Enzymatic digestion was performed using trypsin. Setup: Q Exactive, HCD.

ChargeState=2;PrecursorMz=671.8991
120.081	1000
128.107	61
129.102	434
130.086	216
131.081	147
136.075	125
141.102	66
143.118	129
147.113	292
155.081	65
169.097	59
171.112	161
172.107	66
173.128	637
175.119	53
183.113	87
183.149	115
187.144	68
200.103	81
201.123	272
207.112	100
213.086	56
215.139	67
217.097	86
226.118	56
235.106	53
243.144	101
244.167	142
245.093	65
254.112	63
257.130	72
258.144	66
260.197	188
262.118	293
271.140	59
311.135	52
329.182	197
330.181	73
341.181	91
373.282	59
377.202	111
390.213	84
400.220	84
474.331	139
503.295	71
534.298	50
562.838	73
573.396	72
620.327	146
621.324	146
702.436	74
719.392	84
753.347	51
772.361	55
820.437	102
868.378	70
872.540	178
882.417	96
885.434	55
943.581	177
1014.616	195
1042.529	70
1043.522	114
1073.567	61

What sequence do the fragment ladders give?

The uncharged mass of the precursor at m/z 671.8991 (2+) is 1341.784 Da.

y ions in order from the C-terminus, measured from water plus a proton (19.018):
y1 147.113: +128.095 = K
y2 260.197: +113.084 = L/I
y3 373.282: +113.085 = L/I
y4 474.331: +101.049 = T
y5 573.396: +99.065 = V
y6 702.436: +129.040 = E
y8 872.540: +170.104 = maybe A + V, or G + L/I; order not shown
y9 943.581: +71.041 = A
y10 1014.616: +71.035 = A
Gap between the last y ion and the whole peptide (MH+): 328.17 = an open gap

The b series goes from the N-terminus, and its starting value is a proton (1.007):
b2 201.123: +200.116 = maybe L/I + S, or T + V; order not shown
b3 329.182: +128.059 = Q
b4 400.220: +71.038 = A

Together the steps give <gap 200.116>QAA<gap 170.104>EVTLLK, with each open stretch written as its mass. L is written for L/I.

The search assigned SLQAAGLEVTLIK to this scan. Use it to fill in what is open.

200.116 Da is SL, whose residues add up to 200.116.
170.104 Da is GL, whose residues add up to 170.106.
The peptide's calculated mass is 1341.787 Da.

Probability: 99%
Fragment ions: 173.128 = a2; 129.102 = y1-H2O; 147.113 = y1; 201.123 = b2; 130.086 = y1-NH3; 329.182 = b3; 1014.616 = y10; 260.197 = y2; 872.540 = y8; 943.581 = y9; 474.331 = y4; 183.113 = b2-H2O; 400.220 = b4; 200.103 = int AAG; 702.436 = y6; 562.838 = y11-H2O(2+); 573.396 = y5; 271.140 = int QAA; 373.282 = y3